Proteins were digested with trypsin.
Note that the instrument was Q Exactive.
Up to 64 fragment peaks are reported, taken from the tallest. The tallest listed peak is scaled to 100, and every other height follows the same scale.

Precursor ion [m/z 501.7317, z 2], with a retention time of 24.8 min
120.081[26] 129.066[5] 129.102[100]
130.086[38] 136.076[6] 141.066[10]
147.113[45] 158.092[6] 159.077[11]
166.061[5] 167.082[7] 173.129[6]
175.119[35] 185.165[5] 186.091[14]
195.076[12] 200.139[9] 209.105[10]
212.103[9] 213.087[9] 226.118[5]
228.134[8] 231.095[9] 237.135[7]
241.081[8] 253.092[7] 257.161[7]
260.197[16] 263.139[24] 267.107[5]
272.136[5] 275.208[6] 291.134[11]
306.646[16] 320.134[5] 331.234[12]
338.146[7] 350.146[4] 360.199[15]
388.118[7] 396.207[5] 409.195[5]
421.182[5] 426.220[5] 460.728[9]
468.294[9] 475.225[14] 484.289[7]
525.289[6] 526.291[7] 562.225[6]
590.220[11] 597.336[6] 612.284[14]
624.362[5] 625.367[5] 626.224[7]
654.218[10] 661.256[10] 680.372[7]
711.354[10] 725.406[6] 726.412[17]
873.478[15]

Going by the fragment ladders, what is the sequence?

For precursor m/z 501.7317 and charge 2+: neutral mass 1001.449 Da.

y ions read from the C-terminal end; the starting point is water plus a proton (19.018):
y1 147.113: +128.095 = K
y2 260.197: +113.084 = L/I
y3 331.234: +71.037 = A
y4 468.294: +137.060 = H
y5 597.336: +129.042 = E
Final y -> MH+: 405.12 = an unassigned stretch

These steps get as far as {405.12}EHALK, leaving the gaps open. I and L are not distinguished.

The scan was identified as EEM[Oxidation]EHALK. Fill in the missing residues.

405.12 = EEM[Oxidation] (calculated 405.121)
Whole peptide: calculated 1001.449 Da, measured 1001.449.

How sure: confident
Ions assigned:
mz,ion
129.102,y1-H2O+
130.086,y1-NH3+
147.113,y1+
231.095,a2+
241.081,b2-H2O+
260.197,y2+
320.134,int(EHA-H2O)
331.234,y3+
338.146,int(EHA)
388.118,b3-H2O+
468.294,y4+
597.336,y5+
654.218,b5-H2O+
680.372,y6-CH4SO+